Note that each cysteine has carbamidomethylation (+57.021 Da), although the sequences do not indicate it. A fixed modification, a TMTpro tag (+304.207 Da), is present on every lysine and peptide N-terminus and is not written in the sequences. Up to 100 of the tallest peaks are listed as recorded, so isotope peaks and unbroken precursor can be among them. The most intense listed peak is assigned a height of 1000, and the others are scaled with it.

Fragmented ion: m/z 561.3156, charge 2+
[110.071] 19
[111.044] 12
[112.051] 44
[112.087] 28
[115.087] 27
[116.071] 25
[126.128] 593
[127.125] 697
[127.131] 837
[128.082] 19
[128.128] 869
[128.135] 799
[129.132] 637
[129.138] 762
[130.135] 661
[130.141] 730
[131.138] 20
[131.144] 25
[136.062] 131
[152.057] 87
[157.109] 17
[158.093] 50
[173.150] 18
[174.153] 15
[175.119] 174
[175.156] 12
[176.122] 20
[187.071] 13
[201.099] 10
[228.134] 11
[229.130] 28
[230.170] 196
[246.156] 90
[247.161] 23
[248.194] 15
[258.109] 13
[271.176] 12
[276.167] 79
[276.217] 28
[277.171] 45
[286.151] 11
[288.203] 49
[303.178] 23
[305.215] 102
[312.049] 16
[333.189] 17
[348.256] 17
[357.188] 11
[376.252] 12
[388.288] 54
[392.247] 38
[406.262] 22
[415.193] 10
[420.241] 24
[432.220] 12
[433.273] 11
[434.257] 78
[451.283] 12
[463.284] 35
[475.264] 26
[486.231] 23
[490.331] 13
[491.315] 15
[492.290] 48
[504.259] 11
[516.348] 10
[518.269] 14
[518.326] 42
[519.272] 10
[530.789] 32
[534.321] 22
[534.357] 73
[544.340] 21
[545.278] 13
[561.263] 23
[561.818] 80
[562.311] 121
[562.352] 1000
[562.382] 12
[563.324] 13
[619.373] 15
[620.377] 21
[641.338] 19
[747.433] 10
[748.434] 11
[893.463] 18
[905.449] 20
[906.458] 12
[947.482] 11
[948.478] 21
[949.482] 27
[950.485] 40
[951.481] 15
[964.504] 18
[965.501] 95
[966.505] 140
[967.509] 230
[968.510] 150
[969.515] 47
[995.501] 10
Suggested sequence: SVQAGEAR
How sure: 99%
Modified residues: only the fixed ones
Molecular formula: C40[13C]7H81N13[15N]2O16
Calculated mass: 1120.6161 Da
Mass error: +0.5 ppm
Share of listed intensity explained: 66%
Cleavages seen: 7 of 7
Protein: Glycogenin-2 (GYG2, O15488)
Measured neutral mass: 1120.617 Da
Stretches of unproven order: none
Peaks accounted for: 112.087 imm R-NH3, 126.128 reporter ion, 127.125 reporter ion, 127.131 reporter ion, 128.128 reporter ion, 128.135 reporter ion, 129.132 reporter ion, 129.138 reporter ion, 130.135 reporter ion, 130.141 reporter ion, 131.138 reporter ion, 131.144 reporter ion, 157.109 y1-H2O, 158.093 y1-NH3, 175.119 y1, 176.122 y1 iso1, 229.130 y2-NH3, 246.156 y2, 247.161 y2 iso1, 305.215 cleaved tag, 357.188 y3-H2O, 392.247 b1, 415.193 y4-NH3, 432.220 y4, 486.231 y5-NH3, 491.315 b2, 619.373 b3, 747.433 b5

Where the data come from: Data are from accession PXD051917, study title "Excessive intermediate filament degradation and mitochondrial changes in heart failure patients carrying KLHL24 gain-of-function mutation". Sample source (organism): Homo sapiens. Cardiomyocytes were lysed in SDS, reduced, alkylated, digested with trypsin, labelled with TMTpro, pooled and split into 20 high-pH fractions. FFPE heart tissue was digested label-free. Both were run on nanoLC C18 with Orbitrap Exploris 480 DDA. The peptides result from digestion with trypsin. Instrument: Orbitrap Exploris 480, HCD.